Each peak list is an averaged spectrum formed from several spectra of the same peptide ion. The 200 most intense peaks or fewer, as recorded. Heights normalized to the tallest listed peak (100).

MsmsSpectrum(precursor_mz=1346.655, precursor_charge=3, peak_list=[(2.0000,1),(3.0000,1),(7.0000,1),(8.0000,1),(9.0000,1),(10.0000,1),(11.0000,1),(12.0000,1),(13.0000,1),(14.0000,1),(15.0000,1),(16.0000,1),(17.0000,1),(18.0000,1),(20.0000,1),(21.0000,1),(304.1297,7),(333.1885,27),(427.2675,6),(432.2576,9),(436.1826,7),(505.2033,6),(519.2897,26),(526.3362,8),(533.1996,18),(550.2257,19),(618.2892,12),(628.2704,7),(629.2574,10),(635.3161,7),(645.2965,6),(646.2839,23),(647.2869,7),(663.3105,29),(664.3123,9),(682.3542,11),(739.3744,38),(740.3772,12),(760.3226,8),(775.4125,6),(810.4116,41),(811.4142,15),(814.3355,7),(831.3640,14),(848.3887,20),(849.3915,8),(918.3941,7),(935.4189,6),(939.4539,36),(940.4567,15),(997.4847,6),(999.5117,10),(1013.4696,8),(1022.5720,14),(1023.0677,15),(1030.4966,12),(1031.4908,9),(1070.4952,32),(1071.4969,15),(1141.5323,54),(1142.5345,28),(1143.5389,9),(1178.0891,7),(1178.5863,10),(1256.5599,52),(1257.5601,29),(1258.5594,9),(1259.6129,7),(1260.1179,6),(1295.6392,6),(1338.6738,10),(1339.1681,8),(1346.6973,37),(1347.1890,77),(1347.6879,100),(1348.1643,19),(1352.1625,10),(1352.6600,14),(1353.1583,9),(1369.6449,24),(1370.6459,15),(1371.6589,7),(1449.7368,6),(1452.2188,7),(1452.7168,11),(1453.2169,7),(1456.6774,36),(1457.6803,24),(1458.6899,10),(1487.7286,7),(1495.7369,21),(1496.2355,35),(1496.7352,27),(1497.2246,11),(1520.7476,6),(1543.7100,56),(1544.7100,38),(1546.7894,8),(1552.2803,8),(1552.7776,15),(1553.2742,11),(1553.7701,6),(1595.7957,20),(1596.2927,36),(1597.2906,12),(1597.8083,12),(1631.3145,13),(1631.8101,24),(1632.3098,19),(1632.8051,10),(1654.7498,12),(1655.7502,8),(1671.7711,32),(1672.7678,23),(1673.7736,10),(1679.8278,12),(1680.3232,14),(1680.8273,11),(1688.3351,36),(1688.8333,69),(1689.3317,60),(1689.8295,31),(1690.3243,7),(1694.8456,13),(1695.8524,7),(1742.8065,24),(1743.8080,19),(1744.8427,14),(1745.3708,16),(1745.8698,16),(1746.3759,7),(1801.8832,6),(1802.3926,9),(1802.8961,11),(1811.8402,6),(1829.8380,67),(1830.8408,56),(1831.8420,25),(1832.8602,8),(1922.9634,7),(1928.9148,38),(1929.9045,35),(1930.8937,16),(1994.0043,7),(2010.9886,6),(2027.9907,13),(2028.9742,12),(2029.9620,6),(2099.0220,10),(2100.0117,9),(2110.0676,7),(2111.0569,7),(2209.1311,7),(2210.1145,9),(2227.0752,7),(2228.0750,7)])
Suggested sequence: SSFNNINASISSINAYKQAVVSAQSSLDAMEAGYSVGTR
ID confidence: firm, 99%
PTMs: none; Bond coverage: 31 of 38
Matched peaks: b3-18 = 304.1297; y3 = 333.1885; int(KQAV) = 427.2675; y4 = 432.2576; b4 = 436.1826; y5 = 519.2897; b5-17 = 533.1996; b5 = 550.2257; a6 = 635.3161; b6-18 = 645.2965; b6-17 = 646.2839; b6-17 isotope = 647.2869; b6 = 663.3105; b6 isotope = 664.3123; y6 = 682.3542; y7 = 739.3744; y7 isotope = 740.3772; b7-17 = 760.3226; y8 = 810.4116; y8 isotope = 811.4142; b8-17 = 831.3640; b8 = 848.3887; b8 isotope = 849.3915; b9-17 = 918.3941; b9 = 935.4189; y9 = 939.4539; y9 isotope = 940.4567; b19-17^2 = 997.4847; b10-18 = 1030.4966; b10-18 isotope = 1031.4908; y10 = 1070.4952; y10 isotope = 1071.4969; y11 = 1141.5323; y11 isotope = 1142.5345; y11 2nd isotope = 1143.5389; y23^2 = 1178.0891; y23^2 isotope = 1178.5863; y12 = 1256.5599; y12 isotope = 1257.5601; y12 2nd isotope = 1258.5594; y24^2 = 1259.6129; y24^2 isotope = 1260.1179; y26^2 = 1352.1625; y26^2 isotope = 1352.6600; y26^2 2nd isotope = 1353.1583; y13 = 1369.6449; y13 isotope = 1370.6459; y13 2nd isotope = 1371.6589; y28^2 = 1452.2188; y28^2 isotope = 1452.7168; y28^2 2nd isotope = 1453.2169; y14 = 1456.6774; y14 isotope = 1457.6803; y14 2nd isotope = 1458.6899; y29^2 = 1495.7369; y29^2 isotope = 1496.2355; y29^2 2nd isotope = 1496.7352; y29^2 3rd isotope = 1497.2246; b15 = 1520.7476; y15 = 1543.7100; y15 isotope = 1544.7100; y30^2 = 1552.2803; y30^2 isotope = 1552.7776; y30^2 2nd isotope = 1553.2742; y30^2 3rd isotope = 1553.7701; y31^2 = 1595.7957; y31^2 isotope = 1596.2927; y32^2 = 1631.3145; y32^2 isotope = 1631.8101; y32^2 2nd isotope = 1632.3098; y32^2 3rd isotope = 1632.8051; y16-17 = 1654.7498; y16-17 isotope = 1655.7502; y16 = 1671.7711; y16 isotope = 1672.7678; y16 2nd isotope = 1673.7736; y33-17^2 = 1679.8278; y33-17^2 isotope = 1680.3232; y33-17^2 2nd isotope = 1680.8273; y33^2 = 1688.3351; y33^2 isotope = 1688.8333; y33^2 2nd isotope = 1689.3317; y33^2 3rd isotope = 1689.8295; y17 = 1742.8065; y17 isotope = 1743.8080; y35^2 = 1801.8832; y35^2 isotope = 1802.3926; y35^2 2nd isotope = 1802.8961; y18 = 1829.8380; y18 isotope = 1830.8408; y18 2nd isotope = 1831.8420; y18 3rd isotope = 1832.8602; y19 = 1928.9148; y19 isotope = 1929.9045; y19 2nd isotope = 1930.8937; b19 = 2010.9886; y20 = 2027.9907; y20 isotope = 2028.9742; y20 2nd isotope = 2029.9620; y21 = 2099.0220; y21 isotope = 2100.0117; b20 = 2110.0676; b20 isotope = 2111.0569; b21 = 2209.1311; b21 isotope = 2210.1145; y22 = 2227.0752; y22 isotope = 2228.0750

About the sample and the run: organism=Escherichia coli. For these spectra the fragmentation method was HCD.